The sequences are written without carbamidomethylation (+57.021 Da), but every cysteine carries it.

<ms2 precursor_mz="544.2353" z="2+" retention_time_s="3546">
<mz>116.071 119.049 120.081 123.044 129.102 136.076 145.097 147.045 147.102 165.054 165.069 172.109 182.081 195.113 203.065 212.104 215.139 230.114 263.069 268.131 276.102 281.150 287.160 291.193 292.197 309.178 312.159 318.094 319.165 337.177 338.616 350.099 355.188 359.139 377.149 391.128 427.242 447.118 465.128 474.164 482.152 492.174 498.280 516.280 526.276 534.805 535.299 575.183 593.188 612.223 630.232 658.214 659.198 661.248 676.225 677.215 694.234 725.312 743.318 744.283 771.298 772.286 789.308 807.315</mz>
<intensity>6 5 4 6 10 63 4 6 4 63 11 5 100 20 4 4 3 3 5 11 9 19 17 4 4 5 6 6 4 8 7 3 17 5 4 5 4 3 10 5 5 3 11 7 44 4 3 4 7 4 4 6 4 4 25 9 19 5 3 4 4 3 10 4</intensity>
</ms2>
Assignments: 182.08 y1 +Y; 281.15 y2 +V; 203.07 b2 +DS; 318.09 b3 +D; 465.13 b4 +M(ox); 593.19 b5 +Q; 694.23 b6 +T; 807.32 b7 +L; 447.12 b4-H2O; 630.23 b6-CH4SO; 676.23 b6-H2O; 743.32 b7-CH4SO; 789.31 b7-H2O; 212.10 int. QT-H2O; 215.14 int. TL; 230.11 int. QT; 263.07 int. DM(ox); 276.10 int. M(ox)Q; 350.10 int. SDM(ox); 359.14 int. M(ox)QT-H2O; 377.15 int. M(ox)QT; 391.13 int. DM(ox)Q; 492.17 int. DM(ox)QT; 136.08 immonium Y
Assignment: DSDM(ox)QTLVY
Estimated probability: 0.99
Calculated monoisotopic mass: 1086.4539 Da
Precursor mass error: +1.9 ppm
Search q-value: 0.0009
Protein: Vacuolar protein sorting-associated protein 51 homolog (VPS51, Q9UID3)
Taxon: Homo sapiens

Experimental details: Sample organism: Homo sapiens. The sample: strain: BT245; material: cells; genotype: H3K27M mutant (parental); health: diffuse midline glioma, H3K27-altered; treatment: untreated; medium: tumour stem medium; extract: HLA class I immunoprecipitation (W6/32). The peptides were measured without protease digestion. MS/MS on Orbitrap Exploris 480, fragmentation by HCD.